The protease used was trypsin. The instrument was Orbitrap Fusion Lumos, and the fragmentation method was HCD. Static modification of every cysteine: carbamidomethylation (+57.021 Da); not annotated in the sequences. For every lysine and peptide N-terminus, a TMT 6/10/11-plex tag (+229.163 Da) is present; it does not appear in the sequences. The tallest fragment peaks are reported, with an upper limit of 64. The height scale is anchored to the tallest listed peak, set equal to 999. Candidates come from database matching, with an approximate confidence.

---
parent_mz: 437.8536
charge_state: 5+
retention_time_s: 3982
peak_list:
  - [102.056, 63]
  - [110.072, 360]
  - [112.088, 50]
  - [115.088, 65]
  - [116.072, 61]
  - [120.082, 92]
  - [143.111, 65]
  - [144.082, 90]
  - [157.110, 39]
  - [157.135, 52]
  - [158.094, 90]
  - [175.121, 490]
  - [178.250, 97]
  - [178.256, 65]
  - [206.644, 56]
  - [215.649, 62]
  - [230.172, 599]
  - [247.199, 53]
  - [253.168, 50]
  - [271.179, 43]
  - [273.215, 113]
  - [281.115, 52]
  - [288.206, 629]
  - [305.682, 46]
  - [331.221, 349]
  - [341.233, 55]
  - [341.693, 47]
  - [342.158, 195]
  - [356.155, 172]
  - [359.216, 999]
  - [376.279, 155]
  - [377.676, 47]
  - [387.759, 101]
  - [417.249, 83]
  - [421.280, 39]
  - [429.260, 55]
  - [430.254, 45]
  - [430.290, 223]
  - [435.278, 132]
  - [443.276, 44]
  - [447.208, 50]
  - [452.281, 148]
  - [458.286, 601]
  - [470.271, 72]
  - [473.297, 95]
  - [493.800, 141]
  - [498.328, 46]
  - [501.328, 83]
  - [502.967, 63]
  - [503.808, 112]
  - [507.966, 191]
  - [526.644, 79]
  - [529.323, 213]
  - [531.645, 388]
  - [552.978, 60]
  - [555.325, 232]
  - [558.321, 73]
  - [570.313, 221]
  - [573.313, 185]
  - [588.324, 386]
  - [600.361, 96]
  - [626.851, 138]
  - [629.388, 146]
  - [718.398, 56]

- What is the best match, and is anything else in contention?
  EVAALRHEM(ox)EKLER
Chance of being right: 0.99

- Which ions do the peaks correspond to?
    175.121 y1 +R
  417.249 y3 +LE
  387.759 y4(2+) +K
  452.281 y5(2+) +E
  552.978 y11(3+)
  359.216 b1 +E
  458.286 b2 +V
  529.323 b3 +A
  600.361 b4 +A
  435.278 b6(2+) +LR
  503.808 b7(2+) +H
  157.110 y1-H2O
  158.094 y1-NH3
  443.276 y5-H2O(2+)
  331.221 a1
  430.290 a2
  501.328 a3
  341.233 ALR internal
  102.056 Imm-E
  110.072 Imm-H
  112.088 Imm-R-NH3
  230.172 whole tag

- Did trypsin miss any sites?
  Missed sites: 2, after R6 and K11.